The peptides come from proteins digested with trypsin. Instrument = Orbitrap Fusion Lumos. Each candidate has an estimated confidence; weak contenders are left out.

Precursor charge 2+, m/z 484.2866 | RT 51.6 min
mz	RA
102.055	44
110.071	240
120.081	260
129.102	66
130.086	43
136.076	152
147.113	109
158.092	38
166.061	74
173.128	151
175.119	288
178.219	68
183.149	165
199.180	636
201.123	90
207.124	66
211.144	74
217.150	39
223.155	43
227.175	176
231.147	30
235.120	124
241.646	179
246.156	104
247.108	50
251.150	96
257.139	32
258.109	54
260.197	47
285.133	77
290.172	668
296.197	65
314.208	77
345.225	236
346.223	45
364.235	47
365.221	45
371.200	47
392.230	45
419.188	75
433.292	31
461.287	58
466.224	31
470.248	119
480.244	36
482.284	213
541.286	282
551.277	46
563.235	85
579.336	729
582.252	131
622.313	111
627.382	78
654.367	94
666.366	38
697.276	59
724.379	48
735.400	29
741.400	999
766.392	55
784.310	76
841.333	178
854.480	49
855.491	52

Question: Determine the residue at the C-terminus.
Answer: R (arginine).

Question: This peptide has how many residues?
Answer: 9 residues in total.

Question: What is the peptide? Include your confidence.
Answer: LISLATGHR (very high, 99%)

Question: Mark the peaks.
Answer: {"175.119": "y1", "470.248": "y4", "541.286": "y5", "654.367": "y6", "741.400": "y7", "371.200": "y7++", "854.480": "y8", "227.175": "b2", "314.208": "b3", "158.092": "y1-NH3", "724.379": "y7-NH3", "296.197": "b3-H2O", "199.180": "a2", "110.071": "immonium H", "855.491": "y8 isotope"}

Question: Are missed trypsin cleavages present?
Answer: Zero missed sites.

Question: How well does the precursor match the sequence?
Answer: The calculated m/z comes out at 484.2878, for an error of -2.5 ppm.